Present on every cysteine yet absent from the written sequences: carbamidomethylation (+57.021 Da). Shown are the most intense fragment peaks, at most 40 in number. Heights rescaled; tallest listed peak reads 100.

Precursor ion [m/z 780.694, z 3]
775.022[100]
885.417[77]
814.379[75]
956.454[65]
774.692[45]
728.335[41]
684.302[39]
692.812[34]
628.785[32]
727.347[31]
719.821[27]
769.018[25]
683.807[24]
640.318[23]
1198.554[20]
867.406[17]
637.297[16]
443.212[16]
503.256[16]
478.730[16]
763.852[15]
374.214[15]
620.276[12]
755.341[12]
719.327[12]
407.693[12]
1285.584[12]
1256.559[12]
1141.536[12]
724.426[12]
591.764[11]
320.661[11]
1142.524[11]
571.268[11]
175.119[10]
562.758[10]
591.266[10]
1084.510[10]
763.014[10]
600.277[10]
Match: QSGTRHAETSSGGQAASSHEQAR
Estimated confidence: 0.99
Lower-ranked matches: -
Modifications: none
Chemical formula: C90H146N36O38
Calculated mass: 2339.0599 Da
Intensity explained: 94%
Bonds covered: 13 of 22
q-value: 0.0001
Source protein: Filaggrin (FLG, P20930)
Protein positions: 3273-3295
Taxon: Homo sapiens
Observed mass: 2339.060 Da
Order not shown by the fragments: Q1-E8, T9-S10, Q21-A22
Annotation: 175.119 is y1+; 320.661 is y5++; 374.214 is y3+; 407.693 is y7++; 443.212 is y8++; 478.730 is y9++; 503.256 is y4+; 562.758 is b11-H2O++; 571.268 is y11++; 591.266 is b12-H2O++; 591.764 is b12-NH3++; 600.277 is b12++; 620.276 is b13-NH3++; 628.785 is b13++; 640.318 is y5+; 683.807 is b14-H2O++; 684.302 is b14-NH3++; 692.812 is b14++; 719.327 is b15-H2O++; 719.821 is b15-NH3++; 727.347 is y6+; 728.335 is b15++; 755.341 is b16-NH3++; 763.852 is b16++; 774.692 is parent-H2O+++; 775.022 is parent-NH3+++; 814.379 is y7+; 867.406 is b8+; 885.417 is y8+; 956.454 is y9+; 1084.510 is y10+; 1141.536 is y11+; 1142.524 is b11+; 1198.554 is y12+; 1256.559 is b13+; 1285.584 is y13+

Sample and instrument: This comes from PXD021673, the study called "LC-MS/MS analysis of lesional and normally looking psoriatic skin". The sample was sourced from Homo sapiens. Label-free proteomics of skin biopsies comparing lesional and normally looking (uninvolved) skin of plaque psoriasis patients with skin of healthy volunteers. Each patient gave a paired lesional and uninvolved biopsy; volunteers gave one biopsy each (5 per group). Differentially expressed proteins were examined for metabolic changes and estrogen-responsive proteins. Sample details: material: healthy skin; clinical group: healthy volunteer. The proteins underwent trypsin digestion. Acquisition details: instrument Q Exactive, fragmentation HCD.